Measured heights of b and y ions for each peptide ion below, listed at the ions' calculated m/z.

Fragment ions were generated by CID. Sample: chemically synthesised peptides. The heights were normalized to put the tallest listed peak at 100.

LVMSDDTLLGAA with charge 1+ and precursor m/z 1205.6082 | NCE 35
661.2861	2	b6
762.3339	3	b7
875.4179	15	b8
988.5020	40	b9
1045.5234	24	b10
1092.5242	1	y11
1116.5605	100	b11

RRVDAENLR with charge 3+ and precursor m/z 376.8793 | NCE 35
157.1084	4	b2++
175.1190	8	y1
206.6426	2	b3++
264.1561	100	b4++
288.2030	4	y2
299.6746	2	b5++
313.2095	1	b2
359.1799	1	y6++
364.1959	8	b6++
402.2459	13	y3
412.2779	3	b3
421.2174	22	b7++
477.7594	9	b8++
486.7647	10	y8++
531.2885	5	y4
602.3256	33	y5

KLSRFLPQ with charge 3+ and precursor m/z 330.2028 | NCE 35
147.0764	5	y1
243.1634	1	b4++
244.1292	14	y2
316.6976	2	b5++
373.2396	100	b6++
374.2110	46	y6++
421.7660	51	b7++
430.7531	47	y7++
504.2816	1	y4

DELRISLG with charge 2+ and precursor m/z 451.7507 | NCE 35
189.1234	21	y2
245.0768	32	b2
276.1554	7	y3
314.1767	1	b5++
329.7159	3	y6++
358.1609	19	b3
389.2395	14	y4
394.2372	1	y7++
414.2347	100	b7++
514.2620	19	b4
545.3406	23	y5
627.3461	21	b5
658.4246	57	y6
714.3781	57	b6
827.4622	4	b7

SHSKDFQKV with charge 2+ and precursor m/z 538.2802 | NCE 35
225.0982	52	b2
246.1812	13	y2
312.1302	9	b3
374.2398	1	y3
415.6932	2	b7++
426.2347	1	y7++
440.2252	4	b4
479.7407	100	b8++
494.7642	10	y8++
521.3082	34	y4
555.2521	13	b5
636.3351	10	y5
702.3206	6	b6
764.4301	18	y6
830.3792	35	b7
851.4622	57	y7
958.4741	1	b8

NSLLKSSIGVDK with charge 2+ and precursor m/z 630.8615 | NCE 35
202.0822	7	b2
262.1397	20	y2
315.1663	56	b3
353.1925	5	y7++
361.2082	3	y3
417.2400	5	y8++
418.2296	19	y4
428.2504	13	b4
473.7820	5	y9++
500.2953	1	b10++
530.3240	37	y10++
531.3137	11	y5
556.3453	4	b5
557.8088	2	b11++
573.8401	20	y11++
618.3457	15	y6
643.3774	5	b6
705.3777	100	y7
730.4094	3	b7
833.4727	91	y8
843.4935	6	b8
900.5149	4	b9
946.5568	67	y9
999.5833	13	b10
1059.6409	13	y10
1114.6102	20	b11

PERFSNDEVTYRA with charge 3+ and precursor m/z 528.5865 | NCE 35
227.1026	2	b2
246.1561	2	y2
255.6372	3	y4++
305.1714	3	y5++
366.1772	3	b6++
369.6927	2	y6++
383.2037	4	b3
409.2194	13	y3
423.6907	33	b7++
427.2061	4	y7++
484.2276	18	y8++
488.2120	28	b8++
510.2671	100	y4
537.7462	3	b9++
588.2700	4	b10++
609.3355	33	y5
617.3042	3	b5
669.8017	3	b11++
679.3284	7	y11++
731.3471	5	b6
738.3781	6	y6
743.8497	7	y12++
747.8522	1	b12++
846.3741	3	b7
853.4050	3	y7
975.4166	9	b8

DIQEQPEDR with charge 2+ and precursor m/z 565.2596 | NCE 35
175.1190	1	y1
229.1183	8	b2
290.1459	3	y2
357.1768	17	b3
451.2041	65	y7++
486.2195	27	b4
507.7462	3	y8++
516.2413	100	y4
614.2780	50	b5
644.2998	29	y5
773.3424	34	y6
840.3734	2	b7
901.4010	17	y7
955.4003	2	b8

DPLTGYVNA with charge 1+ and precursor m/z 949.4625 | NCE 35
427.2187	2	b4
466.2296	2	y4
484.2402	3	b5
523.2511	3	y5
624.2988	10	y6
647.3035	39	b6
737.3828	5	y7
746.3719	100	b7
834.4356	8	y8
860.4149	35	b8

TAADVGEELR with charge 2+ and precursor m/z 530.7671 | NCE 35
173.0921	11	b2
175.1190	6	y1
244.1292	6	b3
288.2030	9	y2
351.6927	1	y6++
359.1561	14	b4
417.2456	9	y3
444.7247	14	y8++
458.2245	31	b5
480.2433	2	y9++
515.2460	4	b6
546.2882	9	y4
603.3097	100	y5
644.2886	4	b7
702.3781	25	y6
773.3312	4	b8
817.4050	23	y7
886.4153	6	b9
888.4421	51	y8

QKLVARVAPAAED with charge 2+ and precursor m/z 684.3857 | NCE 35
257.1608	2	b2
263.0874	3	y2
334.1245	5	y3
370.2449	8	b3
405.1616	2	y4
414.7141	1	y8++
469.3133	6	b4
482.3085	5	b9++
502.2144	100	y5
517.8271	9	b10++
540.3504	3	b5
553.3456	26	b11++
556.3090	5	y11++
573.2515	21	y6
617.8669	91	b12++
620.3564	5	y12++
672.3199	5	y7
696.4515	2	b6
795.5200	12	b7
828.4210	12	y8
866.5571	91	b8
899.4581	23	y9
963.6098	3	b9
998.5266	16	y10
1034.6470	6	b10
1105.6841	6	b11
1111.6106	34	y11

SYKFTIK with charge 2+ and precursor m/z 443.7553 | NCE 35
147.1128	12	y1
251.1026	13	b2
260.1969	4	y2
318.7076	12	y5++
361.2445	8	y3
379.1976	2	b3
400.2393	18	y6++
508.3130	47	y4
526.2660	5	b4
627.3137	7	b5
636.4079	100	y5
740.3978	27	b6
799.4713	2	y6